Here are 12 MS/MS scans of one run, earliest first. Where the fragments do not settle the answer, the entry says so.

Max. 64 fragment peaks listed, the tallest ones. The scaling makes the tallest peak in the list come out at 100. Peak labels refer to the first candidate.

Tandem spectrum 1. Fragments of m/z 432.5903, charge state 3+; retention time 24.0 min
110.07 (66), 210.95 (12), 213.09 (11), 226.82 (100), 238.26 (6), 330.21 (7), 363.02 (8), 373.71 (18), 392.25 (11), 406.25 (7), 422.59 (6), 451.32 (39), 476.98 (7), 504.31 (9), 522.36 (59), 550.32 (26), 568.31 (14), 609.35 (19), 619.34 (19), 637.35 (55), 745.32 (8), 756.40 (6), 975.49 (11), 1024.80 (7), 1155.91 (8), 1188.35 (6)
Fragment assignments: y1 = 451.32; y2 = 522.36; y3^2+ = 330.21; b1 = 392.25; b3 = 550.32; b4 = 637.35; b4-H2O = 619.34; b5-H2O = 756.40; a4 = 609.35; immonium H = 110.07
Interpretation: (tmtpro)-SASSHAK(tmtpro), strong
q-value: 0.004; Order not fixed by the main ion series: A2-S3

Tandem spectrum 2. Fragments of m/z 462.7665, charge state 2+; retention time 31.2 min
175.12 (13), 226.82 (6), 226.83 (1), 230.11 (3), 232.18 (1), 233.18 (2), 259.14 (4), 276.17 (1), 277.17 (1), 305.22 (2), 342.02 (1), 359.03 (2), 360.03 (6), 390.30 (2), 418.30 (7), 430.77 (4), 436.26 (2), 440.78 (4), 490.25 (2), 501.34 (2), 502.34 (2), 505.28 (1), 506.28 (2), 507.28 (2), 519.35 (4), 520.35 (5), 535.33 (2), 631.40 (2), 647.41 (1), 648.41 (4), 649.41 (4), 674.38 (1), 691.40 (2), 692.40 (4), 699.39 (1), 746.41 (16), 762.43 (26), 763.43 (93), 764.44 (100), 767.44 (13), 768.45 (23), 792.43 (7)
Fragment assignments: no ion series assigned
Interpretation: unknown

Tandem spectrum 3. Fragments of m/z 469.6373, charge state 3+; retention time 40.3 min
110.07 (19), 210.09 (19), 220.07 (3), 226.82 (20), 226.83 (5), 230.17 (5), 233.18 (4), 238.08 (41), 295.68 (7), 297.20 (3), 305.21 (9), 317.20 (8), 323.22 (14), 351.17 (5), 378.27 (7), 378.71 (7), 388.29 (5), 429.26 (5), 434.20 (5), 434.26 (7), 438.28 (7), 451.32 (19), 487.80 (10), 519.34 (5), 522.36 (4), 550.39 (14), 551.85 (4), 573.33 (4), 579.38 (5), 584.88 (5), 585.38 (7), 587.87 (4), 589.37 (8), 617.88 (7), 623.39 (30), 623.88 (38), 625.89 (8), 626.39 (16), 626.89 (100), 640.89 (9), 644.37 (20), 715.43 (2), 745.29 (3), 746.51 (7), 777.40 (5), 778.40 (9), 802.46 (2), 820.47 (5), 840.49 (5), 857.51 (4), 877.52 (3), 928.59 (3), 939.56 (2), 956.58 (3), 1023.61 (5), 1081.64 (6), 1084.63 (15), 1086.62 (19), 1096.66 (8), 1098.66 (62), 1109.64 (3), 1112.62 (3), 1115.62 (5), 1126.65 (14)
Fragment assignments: y1 = 451.32; y2 = 550.39; b1 = 434.26; b2^2+ = 295.68; b5 = 857.51; b5^2+ = 429.26; b6 = 956.58; b2-NH3 = 573.33; b5-NH3 = 840.49; b6-NH3 = 939.56; a6 = 928.59; whole tag = 305.21
Interpretation: (tmtpro)-ERLPGVK(tmtpro), very weak

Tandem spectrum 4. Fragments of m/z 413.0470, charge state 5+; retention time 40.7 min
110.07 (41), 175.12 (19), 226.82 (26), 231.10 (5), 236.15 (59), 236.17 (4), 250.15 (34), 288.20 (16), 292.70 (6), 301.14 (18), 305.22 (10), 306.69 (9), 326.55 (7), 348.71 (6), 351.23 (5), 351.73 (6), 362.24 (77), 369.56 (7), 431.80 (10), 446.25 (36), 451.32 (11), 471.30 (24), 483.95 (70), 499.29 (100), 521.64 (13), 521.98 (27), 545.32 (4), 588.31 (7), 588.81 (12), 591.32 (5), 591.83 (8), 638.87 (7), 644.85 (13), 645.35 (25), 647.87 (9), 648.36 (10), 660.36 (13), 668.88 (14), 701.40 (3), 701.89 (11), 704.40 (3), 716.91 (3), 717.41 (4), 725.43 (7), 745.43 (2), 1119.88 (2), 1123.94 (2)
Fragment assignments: y1 = 175.12; y4^2+ = 431.80; y4^3+ = 288.20; y5^3+ = 326.55; y6^3+ = 369.56; y8^2+ = 668.88; y8^3+ = 446.25; y9^2+ = 725.43; y9^3+ = 483.95; y10^3+ = 521.64; b1 = 362.24; b2 = 499.29; b2^2+ = 250.15; b3^2+ = 306.69; y6-NH3^2+ = 545.32; y8-NH3^2+ = 660.36; y9-NH3^2+ = 716.91; a2 = 471.30; TE internal = 231.10; immonium H = 110.07; whole tag = 305.22; y9-NH3^2+ 13C = 717.41
Interpretation: (tmtpro)-GHILTEEDK(tmtpro)VRR, strong
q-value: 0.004; Order not fixed by the main ion series: T5-E6, K9-R11

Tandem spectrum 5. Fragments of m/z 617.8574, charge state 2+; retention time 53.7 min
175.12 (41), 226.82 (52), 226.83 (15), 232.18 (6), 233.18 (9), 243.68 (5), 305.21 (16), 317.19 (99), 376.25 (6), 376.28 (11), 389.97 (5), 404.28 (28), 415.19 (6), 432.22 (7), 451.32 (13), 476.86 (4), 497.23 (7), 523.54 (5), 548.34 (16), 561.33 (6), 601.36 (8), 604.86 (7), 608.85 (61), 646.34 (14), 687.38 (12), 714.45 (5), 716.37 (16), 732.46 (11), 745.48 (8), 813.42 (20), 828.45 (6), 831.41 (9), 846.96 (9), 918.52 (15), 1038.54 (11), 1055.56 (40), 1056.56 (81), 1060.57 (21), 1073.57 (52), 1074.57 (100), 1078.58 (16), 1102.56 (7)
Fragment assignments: no ion series assigned
Interpretation: unassigned

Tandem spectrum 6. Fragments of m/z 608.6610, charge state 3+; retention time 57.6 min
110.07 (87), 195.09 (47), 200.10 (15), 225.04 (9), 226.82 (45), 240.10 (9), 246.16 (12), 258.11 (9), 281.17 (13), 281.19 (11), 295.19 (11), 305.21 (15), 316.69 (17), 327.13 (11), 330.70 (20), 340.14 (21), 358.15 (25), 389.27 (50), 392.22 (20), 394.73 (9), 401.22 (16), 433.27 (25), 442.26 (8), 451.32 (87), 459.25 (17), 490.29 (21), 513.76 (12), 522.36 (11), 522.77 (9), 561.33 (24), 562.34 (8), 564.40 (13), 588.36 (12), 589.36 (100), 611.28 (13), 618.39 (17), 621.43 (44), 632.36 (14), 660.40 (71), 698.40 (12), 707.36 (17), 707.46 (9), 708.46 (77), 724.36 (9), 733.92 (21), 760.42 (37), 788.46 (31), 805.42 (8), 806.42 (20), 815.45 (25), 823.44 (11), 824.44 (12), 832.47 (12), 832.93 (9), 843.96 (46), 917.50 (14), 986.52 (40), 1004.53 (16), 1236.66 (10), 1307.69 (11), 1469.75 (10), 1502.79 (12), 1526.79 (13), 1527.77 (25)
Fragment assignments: no ion series assigned
Interpretation: no confident match

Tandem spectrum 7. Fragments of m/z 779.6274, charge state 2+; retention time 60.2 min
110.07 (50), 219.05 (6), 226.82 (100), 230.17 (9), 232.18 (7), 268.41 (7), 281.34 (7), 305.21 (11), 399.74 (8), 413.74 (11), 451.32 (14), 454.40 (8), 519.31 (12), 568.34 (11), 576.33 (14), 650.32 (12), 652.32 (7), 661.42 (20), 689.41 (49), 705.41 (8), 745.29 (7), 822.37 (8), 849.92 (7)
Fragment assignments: no ion series assigned
Interpretation: unidentified

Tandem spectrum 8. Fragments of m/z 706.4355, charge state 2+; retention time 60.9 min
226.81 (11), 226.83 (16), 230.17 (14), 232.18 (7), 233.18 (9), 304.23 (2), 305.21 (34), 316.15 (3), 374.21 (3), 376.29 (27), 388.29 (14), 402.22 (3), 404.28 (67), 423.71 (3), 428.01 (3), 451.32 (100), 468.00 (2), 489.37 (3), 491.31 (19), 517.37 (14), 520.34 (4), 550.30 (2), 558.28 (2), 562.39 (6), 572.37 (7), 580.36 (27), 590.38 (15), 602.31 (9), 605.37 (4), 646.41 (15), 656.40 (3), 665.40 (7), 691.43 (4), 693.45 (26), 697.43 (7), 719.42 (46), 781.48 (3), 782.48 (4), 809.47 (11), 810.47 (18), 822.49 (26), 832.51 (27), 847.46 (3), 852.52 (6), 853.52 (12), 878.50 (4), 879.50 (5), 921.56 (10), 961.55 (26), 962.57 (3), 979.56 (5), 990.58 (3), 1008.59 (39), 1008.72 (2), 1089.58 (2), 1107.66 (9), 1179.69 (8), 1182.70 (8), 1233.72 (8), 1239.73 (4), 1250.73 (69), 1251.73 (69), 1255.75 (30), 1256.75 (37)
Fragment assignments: y1 = 451.32; y2 = 580.36; y3 = 693.45; y4 = 822.49; y5 = 921.56; y6 = 1008.59; b1 = 404.28; b2 = 491.31; b3 = 590.38; b4 = 719.42; b5 = 832.51; b6 = 961.55; y6-H2O = 990.58; b3-H2O = 572.37; a1 = 376.29; a4 = 691.43; p-H2O^2+ = 697.43; SVE internal = 316.15; whole tag = 305.21
Interpretation: (tmtpro)-VSVELEK(tmtpro), weak or (tmtpro)-VSVEIEK(tmtpro), very weak
Mass alone cannot separate the I and L versions.

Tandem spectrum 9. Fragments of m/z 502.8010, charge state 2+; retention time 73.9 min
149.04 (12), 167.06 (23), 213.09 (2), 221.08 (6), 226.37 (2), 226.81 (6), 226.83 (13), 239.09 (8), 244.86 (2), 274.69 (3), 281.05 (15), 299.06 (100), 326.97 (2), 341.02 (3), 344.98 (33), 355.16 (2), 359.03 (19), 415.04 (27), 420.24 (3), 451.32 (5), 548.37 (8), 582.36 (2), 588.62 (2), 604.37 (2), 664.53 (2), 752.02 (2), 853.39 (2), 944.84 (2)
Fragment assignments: no ion series assigned
Interpretation: no confident match

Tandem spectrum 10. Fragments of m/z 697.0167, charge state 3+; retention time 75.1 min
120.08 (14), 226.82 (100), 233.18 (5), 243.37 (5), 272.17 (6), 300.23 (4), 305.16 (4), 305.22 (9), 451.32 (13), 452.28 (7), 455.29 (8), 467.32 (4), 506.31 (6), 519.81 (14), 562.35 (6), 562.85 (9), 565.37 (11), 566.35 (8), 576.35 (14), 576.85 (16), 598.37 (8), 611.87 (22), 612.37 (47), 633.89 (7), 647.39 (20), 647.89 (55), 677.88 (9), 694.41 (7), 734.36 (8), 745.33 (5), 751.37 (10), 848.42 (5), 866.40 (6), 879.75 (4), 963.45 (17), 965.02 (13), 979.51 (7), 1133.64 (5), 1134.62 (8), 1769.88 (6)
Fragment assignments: y6 = 751.37; y7 = 866.40; y8 = 963.45; b1 = 452.28; b2 = 565.37; b3 = 694.41; b6 = 979.51; immonium F = 120.08; whole tag = 305.22
Interpretation: (tmtpro)-FLENGNFPDGEYINR, strong
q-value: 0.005; Order not fixed by the main ion series: N4-N6, G10-R15

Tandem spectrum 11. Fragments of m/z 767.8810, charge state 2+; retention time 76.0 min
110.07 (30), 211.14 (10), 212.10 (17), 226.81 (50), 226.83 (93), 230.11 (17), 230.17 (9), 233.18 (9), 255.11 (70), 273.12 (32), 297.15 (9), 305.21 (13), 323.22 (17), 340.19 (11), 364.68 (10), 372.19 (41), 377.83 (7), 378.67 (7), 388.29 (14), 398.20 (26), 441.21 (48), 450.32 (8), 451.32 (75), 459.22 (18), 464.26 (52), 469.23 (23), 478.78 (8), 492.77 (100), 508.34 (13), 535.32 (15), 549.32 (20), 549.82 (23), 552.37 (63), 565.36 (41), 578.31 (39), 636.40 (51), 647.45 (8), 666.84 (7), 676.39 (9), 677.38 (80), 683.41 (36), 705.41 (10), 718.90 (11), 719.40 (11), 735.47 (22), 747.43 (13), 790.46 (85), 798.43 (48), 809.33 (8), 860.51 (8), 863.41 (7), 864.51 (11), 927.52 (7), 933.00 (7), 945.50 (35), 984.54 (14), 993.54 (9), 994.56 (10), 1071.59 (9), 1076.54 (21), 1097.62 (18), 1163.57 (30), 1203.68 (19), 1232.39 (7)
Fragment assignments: no ion series assigned
Interpretation: no confident match
Part of the spectrum fits: (tmtpro)-TGDVIHGLPLEEVAGGK(tmtpro) (3+), giving y1 = 451.32; y2 = 508.34; y3 = 565.36; b3 = 578.31; y4 = 636.40; b4 = 677.38; y5 = 735.47; b5 = 790.46; y6 = 864.51; b6 = 927.52; b7 = 984.54; b8 = 1097.62; y9 = 1203.68

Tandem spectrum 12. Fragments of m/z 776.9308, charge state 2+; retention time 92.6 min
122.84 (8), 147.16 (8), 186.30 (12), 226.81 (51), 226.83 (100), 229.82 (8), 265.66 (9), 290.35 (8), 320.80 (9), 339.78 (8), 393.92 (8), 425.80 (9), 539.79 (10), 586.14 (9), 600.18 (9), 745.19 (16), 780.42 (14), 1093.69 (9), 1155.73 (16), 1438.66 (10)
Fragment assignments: no ion series assigned
Interpretation: not identified

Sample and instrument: Sample organism: Bdellovibrio bacteriovorus HD100. Sample details: strain: HD100 and K-12 MG1655; material: cell pellet; genotype: wild type; medium: Ca/HEPES buffer. For digestion, trypsin was used. The mass spectrometer used for acquisition was Orbitrap Fusion Lumos.